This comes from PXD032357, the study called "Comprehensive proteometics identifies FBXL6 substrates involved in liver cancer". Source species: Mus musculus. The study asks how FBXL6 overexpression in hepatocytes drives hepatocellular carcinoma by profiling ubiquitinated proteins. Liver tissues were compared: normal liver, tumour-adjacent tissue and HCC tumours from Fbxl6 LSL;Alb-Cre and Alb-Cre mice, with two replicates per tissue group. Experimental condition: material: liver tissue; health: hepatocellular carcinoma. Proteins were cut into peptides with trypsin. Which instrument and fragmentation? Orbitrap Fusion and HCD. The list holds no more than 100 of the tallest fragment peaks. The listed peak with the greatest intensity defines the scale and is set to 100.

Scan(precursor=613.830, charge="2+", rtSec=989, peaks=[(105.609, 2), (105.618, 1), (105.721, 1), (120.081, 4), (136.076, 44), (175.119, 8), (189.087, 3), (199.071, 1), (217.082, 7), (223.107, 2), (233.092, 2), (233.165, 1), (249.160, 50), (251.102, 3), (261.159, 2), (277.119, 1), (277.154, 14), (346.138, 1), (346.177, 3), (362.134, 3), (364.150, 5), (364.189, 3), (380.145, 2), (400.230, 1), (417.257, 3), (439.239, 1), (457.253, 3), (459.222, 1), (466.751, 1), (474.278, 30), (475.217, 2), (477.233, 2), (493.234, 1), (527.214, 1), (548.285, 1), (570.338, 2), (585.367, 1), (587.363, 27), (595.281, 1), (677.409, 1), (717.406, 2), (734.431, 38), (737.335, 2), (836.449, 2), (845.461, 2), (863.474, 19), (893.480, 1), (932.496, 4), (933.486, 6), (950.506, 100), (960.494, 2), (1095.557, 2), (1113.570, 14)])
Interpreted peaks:
y1+: 175.12
y2+: 417.26
y3+: 474.28
y4+: 587.36
y5+: 734.43
y6+: 863.47
y7+: 950.51
y8+: 1113.57
b2+: 277.15
b3+: 364.19
b4+: 493.23
y2-NH3+: 400.23
y3-NH3+: 457.25
y4-NH3+: 570.34
y5-NH3+: 717.41
y6-H2O+: 845.46
y7-H2O+: 932.50
y7-NH3+: 933.49
y7-H2O++: 466.75
y8-H2O+: 1095.56
y8-H2O++: 548.29
b3-H2O+: 346.18
b4-H2O+: 475.22
a2+: 249.16
int. SE-CO: 189.09
int. SE-H2O: 199.07
int. SE: 217.08
int. YS-CO: 223.11
int. YS-H2O: 233.09
int. FL-CO: 233.17
int. YS: 251.10
int. FL: 261.16
int. EF: 277.12
int. SEF-H2O: 346.14
int. YSE-H2O: 362.13
int. SEF: 364.15
int. YSE: 380.15
int. SEFL: 477.23
int. YSEF: 527.21
Imm-F: 120.08
Imm-Y: 136.08
Matches:
1. LYSEFLGK(gg)R, 0.99
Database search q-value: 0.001
Residues whose order the peaks leave open: none